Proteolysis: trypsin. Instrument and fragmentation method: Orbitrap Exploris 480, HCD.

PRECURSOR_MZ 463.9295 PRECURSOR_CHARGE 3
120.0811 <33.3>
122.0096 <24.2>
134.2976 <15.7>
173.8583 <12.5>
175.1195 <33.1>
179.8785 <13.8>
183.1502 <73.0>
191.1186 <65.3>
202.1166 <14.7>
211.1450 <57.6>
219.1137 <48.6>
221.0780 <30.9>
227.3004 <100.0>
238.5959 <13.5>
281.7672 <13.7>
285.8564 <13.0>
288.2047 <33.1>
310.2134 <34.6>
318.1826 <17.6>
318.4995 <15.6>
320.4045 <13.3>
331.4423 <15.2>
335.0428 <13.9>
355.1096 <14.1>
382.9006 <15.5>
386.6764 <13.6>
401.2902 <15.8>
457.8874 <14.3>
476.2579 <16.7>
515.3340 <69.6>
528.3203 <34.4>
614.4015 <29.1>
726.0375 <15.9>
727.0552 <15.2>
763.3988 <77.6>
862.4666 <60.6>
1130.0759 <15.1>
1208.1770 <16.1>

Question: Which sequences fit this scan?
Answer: AFVPIVC[Methylthio]VNLLR [firm]

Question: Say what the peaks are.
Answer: {"120.0811": "imm. F", "175.1195": "y1", "183.1502": "int PI-CO", "191.1186": "a2", "211.1450": "int PI", "219.1137": "b2", "288.2047": "y2", "310.2134": "int VPI", "318.1826": "b3", "401.2902": "y3", "515.3340": "y4", "528.3203": "b5", "614.4015": "y5", "763.3988": "y6", "862.4666": "y7"}

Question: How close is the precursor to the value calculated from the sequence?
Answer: The expected m/z is 463.9297, making the error -0.4 ppm.

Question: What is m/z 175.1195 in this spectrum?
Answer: m/z 175.1195 is due to y1, that is, the last residue (R), charge 1+.

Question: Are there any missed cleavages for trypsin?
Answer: Count: 0.